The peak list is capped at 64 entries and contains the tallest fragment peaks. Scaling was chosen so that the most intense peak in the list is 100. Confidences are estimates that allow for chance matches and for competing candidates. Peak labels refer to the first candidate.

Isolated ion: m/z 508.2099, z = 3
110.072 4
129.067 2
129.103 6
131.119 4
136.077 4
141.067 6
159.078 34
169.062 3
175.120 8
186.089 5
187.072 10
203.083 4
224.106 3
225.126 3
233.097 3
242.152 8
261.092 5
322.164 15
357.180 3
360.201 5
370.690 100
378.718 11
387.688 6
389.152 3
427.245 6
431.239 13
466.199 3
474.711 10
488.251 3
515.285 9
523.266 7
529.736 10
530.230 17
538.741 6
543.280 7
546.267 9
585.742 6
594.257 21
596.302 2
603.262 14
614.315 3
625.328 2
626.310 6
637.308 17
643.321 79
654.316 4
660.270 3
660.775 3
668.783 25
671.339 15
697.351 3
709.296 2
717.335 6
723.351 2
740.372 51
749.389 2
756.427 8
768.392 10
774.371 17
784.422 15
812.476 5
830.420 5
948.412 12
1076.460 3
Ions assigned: y1 +R 175.120, y3 +NA 360.201, y4 +Y 523.266, y5 +N 637.308, y6 +H 774.371, y6++ 387.688, y7 +C(pam) 948.412, y7++ 474.711, y8++ +Q 538.741, y9++ +E 603.262, y10++ +M 668.783, b2 +DA 187.072, y7-NH3++ 466.199, y8-NH3++ 530.230, y9-H2O++ 594.257, y10-NH3++ 660.270, b2-H2O 169.062, a2 159.078, internal-MEQ 389.152, immonium H 110.072, immonium Y 136.077, y10-NH3++ isotope 660.775
Sequences that fit:
- DAMEQC(pam)HNYNAR | high
Precursor error: -0.7 ppm; Explained intensity: 33%; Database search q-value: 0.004; Neutral mass: 1521.608 Da

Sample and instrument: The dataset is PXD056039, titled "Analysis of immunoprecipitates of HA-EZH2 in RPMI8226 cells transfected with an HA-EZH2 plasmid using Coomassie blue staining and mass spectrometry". Organism of origin: Homo sapiens. Sample conditions: strain: RPMI8226; material: myeloma cell line immunoprecipitate; genotype: transfected with HA-EZH2 plasmid; treatment: anti-HA immunoprecipitation (bait HA-EZH2); extract: anti-HA immunoprecipitate, SDS-PAGE gel band, trypsin digest. Protein cleavage by trypsin. Which instrument and fragmentation? LTQ Orbitrap and HCD.